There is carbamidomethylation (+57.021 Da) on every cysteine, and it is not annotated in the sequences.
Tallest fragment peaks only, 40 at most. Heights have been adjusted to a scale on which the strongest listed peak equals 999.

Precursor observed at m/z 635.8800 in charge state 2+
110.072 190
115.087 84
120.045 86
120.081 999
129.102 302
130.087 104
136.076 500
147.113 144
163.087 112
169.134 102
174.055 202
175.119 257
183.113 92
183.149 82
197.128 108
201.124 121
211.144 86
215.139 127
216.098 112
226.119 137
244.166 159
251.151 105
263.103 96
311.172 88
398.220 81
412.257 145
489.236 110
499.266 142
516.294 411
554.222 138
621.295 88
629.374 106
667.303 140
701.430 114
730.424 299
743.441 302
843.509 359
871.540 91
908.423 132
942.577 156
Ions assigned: 120.081 -> F immonium | 516.294 -> y4 | 843.509 -> y7 | 730.424 -> y6 | 175.119 -> y1 | 942.577 -> y8 | 499.266 -> y4-NH3 | 215.139 -> int. LT | 201.124 -> b2 | 216.098 -> int. SQ | 197.128 -> int. LT-H2O | 629.374 -> y5 | 183.113 -> b2-H2O | 311.172 -> b3-H2O | 211.144 -> int. LP | 183.149 -> int. LP-CO
Possible sequences:
#1 ISQVLTLPPFR (prob. 99%)
Calculated monoisotopic mass: 1269.7445 Da; Precursor error: +0.7 ppm

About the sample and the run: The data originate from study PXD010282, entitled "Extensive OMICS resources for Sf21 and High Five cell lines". Species listed for the study: Spodoptera frugiperda and Trichoplusia ni. The sample: strain: Sf21; material: cells; extract: tryptic peptides, high pH reversed-phase prefractionated; method: MaxQuant Andromeda peak list, HCD FTMS. The protease used was trypsin. Fragment peaks have been charge-reduced to 1+ wherever their charge could be determined.